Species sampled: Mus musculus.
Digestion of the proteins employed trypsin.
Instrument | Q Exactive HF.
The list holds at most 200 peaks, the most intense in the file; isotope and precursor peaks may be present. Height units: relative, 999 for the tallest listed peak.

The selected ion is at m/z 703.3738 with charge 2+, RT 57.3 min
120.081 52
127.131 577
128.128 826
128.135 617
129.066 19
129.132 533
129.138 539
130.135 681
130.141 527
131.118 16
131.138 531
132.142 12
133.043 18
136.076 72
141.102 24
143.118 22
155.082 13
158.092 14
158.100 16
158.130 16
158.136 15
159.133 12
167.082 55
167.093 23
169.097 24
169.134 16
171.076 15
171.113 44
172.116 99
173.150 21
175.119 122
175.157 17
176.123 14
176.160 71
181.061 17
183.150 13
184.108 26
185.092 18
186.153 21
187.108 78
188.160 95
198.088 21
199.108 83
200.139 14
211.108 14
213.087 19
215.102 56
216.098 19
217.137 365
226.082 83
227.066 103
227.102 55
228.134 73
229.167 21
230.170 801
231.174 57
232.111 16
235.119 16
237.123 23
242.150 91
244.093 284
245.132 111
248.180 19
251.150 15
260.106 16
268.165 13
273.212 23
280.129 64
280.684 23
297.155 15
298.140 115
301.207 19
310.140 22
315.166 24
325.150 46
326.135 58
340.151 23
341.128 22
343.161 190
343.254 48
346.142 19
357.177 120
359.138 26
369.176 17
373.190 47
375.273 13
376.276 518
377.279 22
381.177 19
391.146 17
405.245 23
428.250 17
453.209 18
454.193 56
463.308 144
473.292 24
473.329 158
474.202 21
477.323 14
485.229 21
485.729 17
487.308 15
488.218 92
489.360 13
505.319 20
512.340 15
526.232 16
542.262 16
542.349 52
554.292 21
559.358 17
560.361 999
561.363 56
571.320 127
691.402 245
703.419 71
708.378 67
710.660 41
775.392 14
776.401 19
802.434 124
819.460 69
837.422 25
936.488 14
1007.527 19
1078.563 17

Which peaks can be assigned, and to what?
376.276 y1+ +K[+229.1629], 463.308 y2+ +S, 560.361 y3+ +P, 691.402 y4+ +M, 819.460 y5+ +Q, 245.132 b2+ +ML, 373.190 b3+ +Q, 488.218 b4+ +D, 542.349 y3-H2O+, 802.434 y5-NH3+, 217.137 a2+, 343.161 int QDV, 357.177 int LQD, 474.202 int DVQM, 230.170 intact tag, 127.131 reporter, 128.128 reporter, 128.135 reporter, 129.132 reporter, 129.138 reporter, 130.135 reporter, 130.141 reporter, 131.138 reporter, 132.142 reporter isotope, 231.174 intact tag isotope, 377.279 y1+ isotope, 561.363 y3+ isotope

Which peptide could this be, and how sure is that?
MLQDVQMPSK[+229.1629]
Estimated probability: 99%

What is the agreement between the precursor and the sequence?
Compared with the calculated m/z (703.3727), the error amounts to +1.6 ppm.

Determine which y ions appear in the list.
y1, y2, y3, y4 and y5.

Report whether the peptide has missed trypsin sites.
There are none.